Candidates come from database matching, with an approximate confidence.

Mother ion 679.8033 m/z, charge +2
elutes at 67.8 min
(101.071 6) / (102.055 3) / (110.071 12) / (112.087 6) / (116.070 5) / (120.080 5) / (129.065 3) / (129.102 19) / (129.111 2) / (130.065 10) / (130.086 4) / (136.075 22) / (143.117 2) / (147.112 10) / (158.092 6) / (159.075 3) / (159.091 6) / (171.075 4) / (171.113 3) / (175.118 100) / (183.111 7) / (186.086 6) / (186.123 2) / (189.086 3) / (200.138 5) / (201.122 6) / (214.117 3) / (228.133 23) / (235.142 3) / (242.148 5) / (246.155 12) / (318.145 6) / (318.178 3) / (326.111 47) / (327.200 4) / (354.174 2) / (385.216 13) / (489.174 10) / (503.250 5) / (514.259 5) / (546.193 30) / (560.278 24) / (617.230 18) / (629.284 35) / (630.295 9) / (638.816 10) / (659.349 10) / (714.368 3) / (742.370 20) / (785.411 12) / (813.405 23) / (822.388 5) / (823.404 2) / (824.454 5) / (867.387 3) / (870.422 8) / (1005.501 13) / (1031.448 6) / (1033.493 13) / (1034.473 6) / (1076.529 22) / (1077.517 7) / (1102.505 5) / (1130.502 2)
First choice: RLDEDLAGYC[Trioxidation]R 0.90
Theoretical neutral mass: 1357.5932 Da | Mass error: -0.9 ppm | Intensity explained: 58% | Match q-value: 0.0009 | Protein match: 2',3'-cyclic-nucleotide 3'-phosphodiesterase (Cnp, P16330) | Precursor neutral mass: 1357.592 Da
Annotated peaks:
(101.071 6) = internal AG-CO / (102.055 3) = immonium E / (110.071 12) = ? / (112.087 6) = immonium R-NH3 / (116.070 5) = ? / (120.080 5) = ? / (129.065 3) = internal AG / (129.102 19) = ? / (129.111 2) = a1 / (130.065 10) = ? / (130.086 4) = ? / (136.075 22) = immonium Y / (143.117 2) = ? / (147.112 10) = ? / (158.092 6) = y1-NH3 / (159.075 3) = ? / (159.091 6) = ? / (171.075 4) = ? / (171.113 3) = ? / (175.118 100) = y1 / (183.111 7) = ? / (186.086 6) = ? / (186.123 2) = ? / (189.086 3) = ? / (200.138 5) = ? / (201.122 6) = ? / (214.117 3) = ? / (228.133 23) = ? / (235.142 3) = ? / (242.148 5) = internal LAG / (246.155 12) = ? / (318.145 6) = ? / (318.178 3) = ? / (326.111 47) = y2 / (327.200 4) = ? / (354.174 2) = ? / (385.216 13) = b3 / (489.174 10) = y3 / (503.250 5) = ? / (514.259 5) = b4 / (546.193 30) = y4 / (560.278 24) = ? / (617.230 18) = y5 / (629.284 35) = b5 / (630.295 9) = ? / (638.816 10) = ? / (659.349 10) = ? / (714.368 3) = ? / (742.370 20) = b6 / (785.411 12) = a7 / (813.405 23) = b7 / (822.388 5) = ? / (823.404 2) = ? / (824.454 5) = ? / (867.387 3) = ? / (870.422 8) = b8 / (1005.501 13) = a9 / (1031.448 6) = ? / (1033.493 13) = b9 / (1034.473 6) = ? / (1076.529 22) = ? / (1077.517 7) = ? / (1102.505 5) = ? / (1130.502 2) = ?

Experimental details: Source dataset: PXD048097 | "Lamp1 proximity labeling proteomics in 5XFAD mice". Sampled organism(s): Mus musculus. Recorded for this sample: treatment: proximity labeling with Lamp1 bait. The digesting enzyme was trypsin. Precursors were fragmented using HCD; instrument: Q Exactive.